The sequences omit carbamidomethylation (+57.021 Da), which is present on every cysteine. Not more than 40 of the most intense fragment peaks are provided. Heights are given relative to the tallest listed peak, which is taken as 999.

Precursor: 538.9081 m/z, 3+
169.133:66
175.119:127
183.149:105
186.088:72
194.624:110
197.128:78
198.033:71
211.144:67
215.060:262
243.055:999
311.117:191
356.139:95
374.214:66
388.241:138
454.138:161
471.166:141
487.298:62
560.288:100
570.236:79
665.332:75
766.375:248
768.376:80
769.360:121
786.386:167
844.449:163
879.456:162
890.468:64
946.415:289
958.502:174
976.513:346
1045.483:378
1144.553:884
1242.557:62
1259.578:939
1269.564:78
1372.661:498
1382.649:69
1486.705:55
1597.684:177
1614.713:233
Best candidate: SMHDTANANPTHYR
How sure: tentative, 60%
Fragment annotation: 175.119 is y1, 356.139 is b3, 471.166 is b4, 1144.553 is y10, 1242.557 is y11-NH3, 1259.578 is y11, 1614.713 is precursor

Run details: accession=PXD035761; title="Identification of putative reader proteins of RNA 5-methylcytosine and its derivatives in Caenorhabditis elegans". Taxonomy: Caenorhabditis elegans. Sample conditions: material: whole worm lysate, RNA bait pulldown; time: gravid adult; medium: NGM plates with E. coli HB101. The protease here was trypsin. The spectra were recorded on Q Exactive. Multiply charged fragments may be listed at their singly charged m/z, since the data were charge-deconvoluted.